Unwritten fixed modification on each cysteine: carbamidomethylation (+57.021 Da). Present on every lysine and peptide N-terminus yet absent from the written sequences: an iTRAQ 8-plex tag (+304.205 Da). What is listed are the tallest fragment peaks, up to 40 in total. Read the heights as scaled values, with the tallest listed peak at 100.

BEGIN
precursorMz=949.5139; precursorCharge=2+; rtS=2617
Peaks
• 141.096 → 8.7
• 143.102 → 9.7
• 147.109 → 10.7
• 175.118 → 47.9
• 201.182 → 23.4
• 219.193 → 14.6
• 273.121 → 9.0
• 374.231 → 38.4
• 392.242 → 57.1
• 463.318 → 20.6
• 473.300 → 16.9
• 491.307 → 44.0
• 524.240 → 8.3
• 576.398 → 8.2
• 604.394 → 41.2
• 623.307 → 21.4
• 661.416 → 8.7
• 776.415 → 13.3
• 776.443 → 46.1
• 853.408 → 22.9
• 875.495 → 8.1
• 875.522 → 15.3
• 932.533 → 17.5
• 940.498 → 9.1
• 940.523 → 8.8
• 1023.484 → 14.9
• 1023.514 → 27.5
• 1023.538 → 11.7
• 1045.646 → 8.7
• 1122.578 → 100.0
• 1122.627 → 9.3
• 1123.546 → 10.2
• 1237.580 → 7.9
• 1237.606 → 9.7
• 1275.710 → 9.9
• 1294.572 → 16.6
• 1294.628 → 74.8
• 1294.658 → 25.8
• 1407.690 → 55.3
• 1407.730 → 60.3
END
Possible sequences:
#1 SVLGDVGITEVFSDR - 0.99
Chemical formula: C76[13C]7H136N21[15N]O28
Monoisotopic mass: 1897.0100 Da
Backbone bonds with an ion: 11 of 14
Protein match: Alpha-1-antiproteinase (SERPINA1, P34955)
Protein positions: 323-337
Fragment annotation: 1122.58 is y10; 1294.63 is y12; 1407.73 is y13; 392.24 is b1; 175.12 is y1; 776.44 is b5; 491.31 is b2; 604.39 is b3; 1023.51 is y9; 853.41 is y7; 623.31 is y5; 463.32 is a2; 932.53 is b7; 473.30 is b2-H2O; 875.52 is b6; 1275.71 is b10; 1237.61 is y11; 940.50 is prec-H2O^2; 273.12 is y2-NH3; 661.42 is b4; 524.24 is y4; 576.40 is a3

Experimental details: Taxon: Mus musculus. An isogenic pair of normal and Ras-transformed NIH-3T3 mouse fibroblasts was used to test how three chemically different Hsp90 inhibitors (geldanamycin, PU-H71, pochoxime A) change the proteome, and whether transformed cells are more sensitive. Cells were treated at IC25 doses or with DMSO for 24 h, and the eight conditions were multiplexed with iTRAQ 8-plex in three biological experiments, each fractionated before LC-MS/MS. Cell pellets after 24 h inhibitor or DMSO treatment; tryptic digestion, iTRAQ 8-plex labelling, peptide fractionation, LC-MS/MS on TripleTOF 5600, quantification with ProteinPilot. The sample: material: cultured fibroblast cells; time: 24 h treatment; medium: DMEM with 10% fetal bovine serum; mixed in run: normal NIH-3T3 and Ras-transformed NIH-3T3 cells treated with vehicle (DMSO), geldanamycin, PU-H71 or pochoxime A. Enzymatic digestion was performed using trypsin. The experiment used TripleTOF 5600 as its mass spectrometer.